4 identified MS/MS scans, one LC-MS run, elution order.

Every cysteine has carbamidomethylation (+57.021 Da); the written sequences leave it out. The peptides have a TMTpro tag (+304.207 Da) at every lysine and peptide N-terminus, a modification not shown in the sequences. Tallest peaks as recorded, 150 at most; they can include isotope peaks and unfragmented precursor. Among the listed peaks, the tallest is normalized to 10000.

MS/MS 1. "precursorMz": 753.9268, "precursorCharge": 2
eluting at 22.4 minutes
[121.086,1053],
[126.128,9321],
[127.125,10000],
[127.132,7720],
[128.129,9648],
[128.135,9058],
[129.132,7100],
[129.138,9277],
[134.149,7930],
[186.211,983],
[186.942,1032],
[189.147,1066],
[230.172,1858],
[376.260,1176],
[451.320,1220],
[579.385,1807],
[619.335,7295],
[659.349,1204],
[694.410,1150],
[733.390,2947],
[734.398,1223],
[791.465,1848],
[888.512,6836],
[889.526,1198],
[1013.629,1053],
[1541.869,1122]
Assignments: {"127.125": "reporter", "128.129": "reporter", "126.128": "reporter", "129.138": "reporter", "128.135": "reporter", "134.149": "reporter", "127.132": "reporter", "619.335": "b(4)", "129.132": "reporter", "888.512": "y(5)", "791.465": "y(4)", "579.385": "y(2)", "451.320": "y(1)", "376.260": "b(1)", "694.410": "y(3)"}
Proposed sequence: AGADPPDQK
Confidence: 0.99
PTMs: only the fixed ones; Molecular formula: C53[13C]14H109N13[15N]4O21; Bond coverage: 6 of 8; Protein match: Transmembrane protein 178A (Tmem178a, Q9CZ16); Residues: 48-56

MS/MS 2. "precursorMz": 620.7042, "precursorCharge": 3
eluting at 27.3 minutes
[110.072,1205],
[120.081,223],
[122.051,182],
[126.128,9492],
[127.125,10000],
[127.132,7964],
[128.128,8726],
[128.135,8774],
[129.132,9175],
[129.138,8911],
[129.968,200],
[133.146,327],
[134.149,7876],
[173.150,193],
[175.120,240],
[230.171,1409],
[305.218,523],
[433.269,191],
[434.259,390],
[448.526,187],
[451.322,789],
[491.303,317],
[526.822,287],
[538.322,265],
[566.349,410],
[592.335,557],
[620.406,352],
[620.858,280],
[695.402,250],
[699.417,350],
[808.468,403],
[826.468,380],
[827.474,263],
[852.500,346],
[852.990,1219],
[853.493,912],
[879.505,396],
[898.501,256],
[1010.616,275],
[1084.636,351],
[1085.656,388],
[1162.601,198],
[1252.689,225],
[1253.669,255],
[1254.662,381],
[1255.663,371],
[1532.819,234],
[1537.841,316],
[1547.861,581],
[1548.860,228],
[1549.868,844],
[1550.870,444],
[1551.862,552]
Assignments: {"127.125": "reporter", "126.128": "reporter", "129.132": "reporter", "129.138": "reporter", "128.135": "reporter", "128.128": "reporter", "127.132": "reporter", "134.149": "reporter", "451.322": "y(1)", "305.218": "tag ion", "566.349": "y(2)", "808.468": "y(4)", "879.505": "y(5)", "434.259": "b(1)", "133.146": "reporter", "491.303": "b(3)++", "526.822": "b(4)++", "695.402": "y(3)"}
Proposed sequence: EKDALEDK
Confidence: 0.99
PTMs: only the fixed ones; Molecular formula: C63[13C]21H141N13[15N]6O26; Bond coverage: 6 of 7; Protein match: Rho guanine nucleotide exchange factor 11 (Arhgef11, Q68FM7); Residues: 564-571

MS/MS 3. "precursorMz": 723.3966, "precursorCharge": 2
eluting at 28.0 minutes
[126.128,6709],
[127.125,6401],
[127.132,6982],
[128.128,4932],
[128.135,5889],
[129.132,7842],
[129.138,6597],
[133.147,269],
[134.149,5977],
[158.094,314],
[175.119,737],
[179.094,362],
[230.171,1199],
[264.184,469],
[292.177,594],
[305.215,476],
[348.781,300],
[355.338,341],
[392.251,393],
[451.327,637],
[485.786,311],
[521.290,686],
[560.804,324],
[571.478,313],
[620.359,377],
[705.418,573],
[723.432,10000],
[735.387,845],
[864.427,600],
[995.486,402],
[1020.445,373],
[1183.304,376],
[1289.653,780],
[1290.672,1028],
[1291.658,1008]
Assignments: {"129.132": "reporter", "127.132": "reporter", "126.128": "reporter", "129.138": "reporter", "127.125": "reporter", "134.149": "reporter", "128.135": "reporter", "128.128": "reporter", "735.387": "b(4)", "521.290": "b(2)", "451.327": "y(1)", "864.427": "b(5)", "305.215": "tag ion", "995.486": "b(6)", "392.251": "b(1)", "620.359": "b(3)", "133.147": "reporter"}
Proposed sequence: SEVDEMK
Confidence: 0.99
PTMs: only the fixed ones; Molecular formula: C49[13C]14H106N10[15N]4O21S; Bond coverage: 6 of 6; Protein match: Intraflagellar transport protein 81 homolog (Ift81, O35594); Residues: 473-479

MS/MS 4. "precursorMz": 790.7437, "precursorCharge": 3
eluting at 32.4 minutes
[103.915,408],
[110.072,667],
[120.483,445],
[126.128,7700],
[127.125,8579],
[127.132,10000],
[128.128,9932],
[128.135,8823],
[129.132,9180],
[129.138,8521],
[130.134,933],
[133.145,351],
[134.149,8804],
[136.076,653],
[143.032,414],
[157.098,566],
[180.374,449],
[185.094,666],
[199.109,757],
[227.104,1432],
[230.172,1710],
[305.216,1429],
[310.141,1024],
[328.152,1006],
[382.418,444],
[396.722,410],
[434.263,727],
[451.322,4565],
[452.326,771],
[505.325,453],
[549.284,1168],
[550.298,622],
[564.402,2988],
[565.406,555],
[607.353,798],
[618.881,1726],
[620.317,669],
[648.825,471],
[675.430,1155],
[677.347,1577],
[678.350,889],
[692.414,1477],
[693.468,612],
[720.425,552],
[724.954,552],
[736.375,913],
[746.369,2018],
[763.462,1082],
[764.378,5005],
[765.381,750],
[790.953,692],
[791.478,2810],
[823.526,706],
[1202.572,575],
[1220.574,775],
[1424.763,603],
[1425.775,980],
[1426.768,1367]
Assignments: {"127.132": "reporter", "128.128": "reporter", "129.132": "reporter", "128.135": "reporter", "134.149": "reporter", "127.125": "reporter", "129.138": "reporter", "126.128": "reporter", "764.378": "b(5)", "451.322": "y(1)", "564.402": "y(2)", "746.369": "b(5)-H2O", "677.347": "b(4)", "227.104": "PE internal", "305.216": "tag ion", "549.284": "b(2)", "675.430": "y(3)-NH3", "310.141": "PET-H2O internal", "328.152": "PET internal", "130.134": "reporter", "678.350": "b(4) iso1", "1220.574": "b(10)", "452.326": "y(1) iso1", "199.109": "PE-CO internal", "765.381": "b(5) iso1", "434.263": "b(1)", "620.317": "b(3)", "185.094": "SP internal", "1202.572": "b(10)-H2O", "157.098": "SP-CO internal", "565.406": "y(2) iso1", "133.145": "reporter"}
Proposed sequence: EDAGSPSQGSPETMQLK
Confidence: 0.99
PTMs: only the fixed ones; Molecular formula: C87[13C]14H166N22[15N]4O36S; Bond coverage: 8 of 16; Protein match: Y+L amino acid transporter 2 (Slc7a6, Q8BGK6); Residues: 26-42

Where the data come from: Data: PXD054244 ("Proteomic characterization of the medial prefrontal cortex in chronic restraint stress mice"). Species sampled: Mus musculus. Experimental condition: material: medial prefrontal cortex. Peptides were produced with trypsin as the protease. Instrument used: Orbitrap Fusion Lumos.